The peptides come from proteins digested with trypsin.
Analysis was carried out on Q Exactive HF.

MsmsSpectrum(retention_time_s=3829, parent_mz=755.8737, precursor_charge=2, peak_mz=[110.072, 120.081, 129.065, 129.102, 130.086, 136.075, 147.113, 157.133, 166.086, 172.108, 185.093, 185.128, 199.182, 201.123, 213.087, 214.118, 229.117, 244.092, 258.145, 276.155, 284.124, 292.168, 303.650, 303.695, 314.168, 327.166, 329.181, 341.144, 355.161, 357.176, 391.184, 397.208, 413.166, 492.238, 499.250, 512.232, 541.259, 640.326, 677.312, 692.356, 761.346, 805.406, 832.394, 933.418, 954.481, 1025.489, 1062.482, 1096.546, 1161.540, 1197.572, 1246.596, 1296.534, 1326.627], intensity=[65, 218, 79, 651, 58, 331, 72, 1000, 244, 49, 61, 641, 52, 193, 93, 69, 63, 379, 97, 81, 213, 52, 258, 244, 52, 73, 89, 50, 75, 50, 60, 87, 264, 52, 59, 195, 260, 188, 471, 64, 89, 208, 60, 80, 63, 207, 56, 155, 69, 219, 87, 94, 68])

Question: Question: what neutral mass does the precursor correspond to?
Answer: Applying (m/z − 1.00728) × 2 yields 1509.733 Da.

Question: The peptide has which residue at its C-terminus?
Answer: Phenylalanine (F)

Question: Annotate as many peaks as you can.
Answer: y1 (166.086), y6 (677.312), y7 (805.406), y9 (1025.489), y10 (1096.546), y11 (1197.572), y12 (1326.627), b2 (185.128), b3 (314.168), b12 (1246.596), b4-H2O (397.208), a2 (157.133), int AG (129.065), int EV-CO (201.123), int EV (229.117), int PGE (284.124), int PGEE (413.166), int PGEEV (512.232), F immonium (120.081), Y immonium (136.075)

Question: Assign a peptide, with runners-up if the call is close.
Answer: AIETAGYKPGEEVF (prob. 0.99)

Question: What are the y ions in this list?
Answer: y1, y6, y7, y9, y10, y11 and y12.

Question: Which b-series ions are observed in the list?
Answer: b2, b3 and b12.